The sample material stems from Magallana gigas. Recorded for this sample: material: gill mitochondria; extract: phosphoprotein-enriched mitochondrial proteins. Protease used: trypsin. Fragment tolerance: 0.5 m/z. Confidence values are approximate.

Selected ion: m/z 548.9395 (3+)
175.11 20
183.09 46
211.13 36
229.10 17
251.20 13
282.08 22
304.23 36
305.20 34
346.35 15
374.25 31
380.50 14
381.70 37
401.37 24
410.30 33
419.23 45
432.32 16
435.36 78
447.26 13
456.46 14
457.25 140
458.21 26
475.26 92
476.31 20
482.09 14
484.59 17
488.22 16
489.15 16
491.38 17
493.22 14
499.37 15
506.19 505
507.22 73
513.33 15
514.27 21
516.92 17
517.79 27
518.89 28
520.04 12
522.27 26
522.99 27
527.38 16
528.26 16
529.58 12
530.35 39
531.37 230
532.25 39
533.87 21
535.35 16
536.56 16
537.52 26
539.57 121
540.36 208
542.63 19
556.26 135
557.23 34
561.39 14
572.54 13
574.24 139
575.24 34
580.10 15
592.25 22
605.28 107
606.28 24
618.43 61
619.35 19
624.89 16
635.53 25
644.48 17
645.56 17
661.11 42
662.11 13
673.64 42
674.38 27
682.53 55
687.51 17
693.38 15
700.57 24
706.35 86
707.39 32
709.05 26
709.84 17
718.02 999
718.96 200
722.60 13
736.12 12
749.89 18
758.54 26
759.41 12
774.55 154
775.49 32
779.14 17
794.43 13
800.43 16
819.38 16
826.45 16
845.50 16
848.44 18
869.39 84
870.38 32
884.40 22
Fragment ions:
y1 175.11
y7²⁺ 410.30
y5 661.11
y5+i 662.11
y6 718.02
y6+i 718.96
Plausible peptides:
1. GFETFLMTGEMIIR [90%]
Mods: none
Chemical formula: C74H117N17O21S2
Calculated mass: 1643.8051 Da
Precursor mass error: -5.1 ppm
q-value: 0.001
Precursor neutral mass: 1643.797 Da